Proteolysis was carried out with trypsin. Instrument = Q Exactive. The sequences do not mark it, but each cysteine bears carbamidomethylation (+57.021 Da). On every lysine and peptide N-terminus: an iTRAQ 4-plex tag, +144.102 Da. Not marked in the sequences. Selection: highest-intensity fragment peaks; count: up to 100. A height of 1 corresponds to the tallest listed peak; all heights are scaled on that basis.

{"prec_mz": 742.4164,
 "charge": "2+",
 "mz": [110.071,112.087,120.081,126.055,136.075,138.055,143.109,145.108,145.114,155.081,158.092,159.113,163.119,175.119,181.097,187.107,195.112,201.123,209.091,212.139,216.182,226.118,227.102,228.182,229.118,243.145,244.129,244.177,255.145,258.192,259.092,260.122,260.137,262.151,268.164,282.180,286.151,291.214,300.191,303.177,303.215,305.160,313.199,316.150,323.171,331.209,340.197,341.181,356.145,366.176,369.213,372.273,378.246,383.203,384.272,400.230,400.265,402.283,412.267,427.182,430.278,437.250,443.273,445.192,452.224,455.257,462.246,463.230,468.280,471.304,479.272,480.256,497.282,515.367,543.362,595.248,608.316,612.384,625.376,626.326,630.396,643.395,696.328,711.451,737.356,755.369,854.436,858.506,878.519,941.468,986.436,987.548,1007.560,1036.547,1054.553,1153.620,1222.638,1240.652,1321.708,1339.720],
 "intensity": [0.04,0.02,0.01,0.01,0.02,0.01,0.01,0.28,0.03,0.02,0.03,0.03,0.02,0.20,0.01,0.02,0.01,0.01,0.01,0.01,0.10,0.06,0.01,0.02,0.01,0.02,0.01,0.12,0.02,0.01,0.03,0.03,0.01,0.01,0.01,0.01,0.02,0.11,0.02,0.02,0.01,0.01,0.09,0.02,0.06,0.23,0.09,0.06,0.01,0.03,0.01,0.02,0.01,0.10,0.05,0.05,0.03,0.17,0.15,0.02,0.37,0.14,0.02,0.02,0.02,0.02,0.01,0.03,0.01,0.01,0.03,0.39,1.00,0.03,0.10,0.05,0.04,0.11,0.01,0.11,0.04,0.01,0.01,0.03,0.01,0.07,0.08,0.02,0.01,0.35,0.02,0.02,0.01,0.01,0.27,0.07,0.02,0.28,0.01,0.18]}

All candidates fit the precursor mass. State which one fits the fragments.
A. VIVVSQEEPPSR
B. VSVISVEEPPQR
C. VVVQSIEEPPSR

B; VSVISVEEPPQR. A count of matched b and y ions gives 4 for A, 18 for B and 4 for C.

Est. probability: 99%
Peak assignments: {"imm. R-NH3": 112.09, "cleaved tag": 145.11, "y1-NH3": 158.09, "SV-CO internal": 159.11, "y1": 175.12, "SV internal": 187.11, "PP internal": 195.11, "IS internal": 201.12, "EP-H2O internal": 209.09, "a1": 216.18, "PQ internal": 226.12, "EP internal": 227.10, "VE internal": 229.12, "b1": 244.18, "EE internal": 259.09, "SVI-H2O internal": 282.18, "y2-NH3": 286.15, "SVI internal": 300.19, "y2": 303.18, "a2": 303.22, "b2-H2O": 313.20, "SVE internal": 316.15, "PPQ internal": 323.17, "b2": 331.21, "EEP internal": 356.15, "y3-NH3": 383.20, "y3": 400.23, "a3": 402.28, "b3-H2O": 412.27, "b3": 430.28, "SVEE internal": 445.19, "y4-H2O": 479.27, "y4-NH3": 480.26, "y4": 497.28, "a4": 515.37, "b4": 543.36, "y5-H2O": 608.32, "b5-H2O": 612.38, "y5": 626.33, "b5": 630.40, "b6-H2O": 711.45, "y6-H2O": 737.36, "y6": 755.37, "y7": 854.44, "b7": 858.51, "y8": 941.47, "b8": 987.55, "y9-H2O": 1036.55, "y9": 1054.55, "y10": 1153.62, "y11-H2O": 1222.64, "y11": 1240.65}